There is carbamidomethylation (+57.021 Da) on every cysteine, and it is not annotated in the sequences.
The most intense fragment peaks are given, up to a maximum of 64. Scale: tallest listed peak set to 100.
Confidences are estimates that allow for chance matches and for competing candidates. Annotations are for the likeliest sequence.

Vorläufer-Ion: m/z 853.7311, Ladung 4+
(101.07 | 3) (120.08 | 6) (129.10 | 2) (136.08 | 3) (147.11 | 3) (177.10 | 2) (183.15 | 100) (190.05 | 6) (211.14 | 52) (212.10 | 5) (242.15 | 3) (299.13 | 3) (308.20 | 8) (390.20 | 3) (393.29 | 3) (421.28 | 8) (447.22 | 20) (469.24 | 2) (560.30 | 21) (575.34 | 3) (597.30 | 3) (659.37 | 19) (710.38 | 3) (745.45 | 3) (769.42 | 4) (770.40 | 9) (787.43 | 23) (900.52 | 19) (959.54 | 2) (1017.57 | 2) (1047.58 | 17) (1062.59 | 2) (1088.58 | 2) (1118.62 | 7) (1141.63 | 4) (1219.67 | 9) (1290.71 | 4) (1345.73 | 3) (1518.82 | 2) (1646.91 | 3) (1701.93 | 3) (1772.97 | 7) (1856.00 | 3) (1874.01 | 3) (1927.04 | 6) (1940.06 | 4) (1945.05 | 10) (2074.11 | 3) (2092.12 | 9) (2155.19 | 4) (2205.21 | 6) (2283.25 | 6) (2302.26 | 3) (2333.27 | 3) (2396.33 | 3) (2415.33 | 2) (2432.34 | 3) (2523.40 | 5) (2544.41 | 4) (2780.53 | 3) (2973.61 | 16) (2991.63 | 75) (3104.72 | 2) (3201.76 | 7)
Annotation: y1 +K = 147.11 | y3 +NE = 390.20 | y4 +G = 447.22 | y5 +L = 560.30 | y6 +V = 659.37 | y7 +Q = 787.43 | y8 +I = 900.52 | y9 +F = 1047.58 | y10 +A = 1118.62 | y11 +T = 1219.67 | y12 +A = 1290.71 | y14 +DL = 1518.82 | y15 +K = 1646.91 | y18 +GHV = 1940.06 | y21²⁺ +TQL = 1141.63 | y23 +QI = 2523.40 | y26 +SGL = 2780.53 | y28 +PN = 2991.63 | y29 +I = 3104.72 | y30 +P = 3201.76 | b2 +PI = 211.14 | b3 +P = 308.20 | b4 +I = 421.28 | b10 = 1017.57 | y1-H2O = 129.10 | y7-H2O = 769.42 | y7-NH3 = 770.40 | y28-H2O = 2973.61 | a2 = 183.15 | a4 = 393.29 | internal PN = 212.10 | internal LQ = 242.15 | internal PNS = 299.13 | internal PNSGL = 469.24 | internal PNSGLQ = 597.30 | Q immonium = 101.07 | F immonium = 120.08
Shortlist:
1. PIPIPNSGLQITQLGHVKDLATAFIQVLGNEK (high, 99%)
Chemical formula: C155H255N41O45
Share of listed intensity explained: 82%
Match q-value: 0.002
Neutral mass: 3410.895 Da
Residues whose order the peaks leave open: P1-I2, P5-N6, S7-L9, T12-L14, G15-V17, D19-L20, N30-E31

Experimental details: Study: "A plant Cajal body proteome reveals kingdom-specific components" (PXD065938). The specimen is from Nicotiana benthamiana. Experimental condition: material: leaf; extract: streptavidin-enriched biotinylated proteins; treatment: biotin labelling; method: Q Exactive HF, top7; pooled peak list. Digestion enzyme: trypsin. Fragments with a clear isotope pattern were recalculated as singly charged ions.